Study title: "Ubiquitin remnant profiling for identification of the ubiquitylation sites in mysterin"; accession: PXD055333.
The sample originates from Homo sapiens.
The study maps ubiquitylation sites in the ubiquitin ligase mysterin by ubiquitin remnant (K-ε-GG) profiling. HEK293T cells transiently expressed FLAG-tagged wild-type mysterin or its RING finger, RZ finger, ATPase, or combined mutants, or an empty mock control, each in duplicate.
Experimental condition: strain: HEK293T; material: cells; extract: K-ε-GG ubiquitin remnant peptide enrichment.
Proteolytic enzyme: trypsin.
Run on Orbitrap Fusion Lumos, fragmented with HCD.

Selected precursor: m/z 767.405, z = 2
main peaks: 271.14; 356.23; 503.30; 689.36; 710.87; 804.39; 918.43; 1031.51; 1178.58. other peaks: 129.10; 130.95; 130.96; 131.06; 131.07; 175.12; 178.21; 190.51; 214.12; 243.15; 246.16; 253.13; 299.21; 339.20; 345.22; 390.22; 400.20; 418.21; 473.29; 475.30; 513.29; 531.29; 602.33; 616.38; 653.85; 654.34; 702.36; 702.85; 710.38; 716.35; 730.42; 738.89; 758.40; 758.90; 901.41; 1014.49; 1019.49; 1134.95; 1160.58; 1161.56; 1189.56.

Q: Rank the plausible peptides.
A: LK(+114.04)FLNDSEQVAR (0.99)

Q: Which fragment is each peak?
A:
1178.58  y10+
1031.51  y9+
918.43  y8+
710.87  y11++
689.36  y6+
503.30  b3+
356.23  b2+
804.39  y7+
246.16  y2+
758.90  parent-NH3++
473.29  y4+
1161.56  y10-NH3+
616.38  b4+
602.33  y5+
702.36  y11-NH3++
390.22  internal-K(+114.04)F
175.12  y1+
345.22  y3+
339.20  b2-NH3+
1014.49  y9-NH3+
475.30  a3+
1160.58  y10-H2O+
901.41  y8-NH3+
758.40  parent-H2O++

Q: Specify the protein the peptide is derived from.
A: Transmembrane and ubiquitin-like domain-containing protein 1 (TMUB1, Q9BVT8), residues 107 to 118.

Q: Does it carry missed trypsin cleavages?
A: No, none.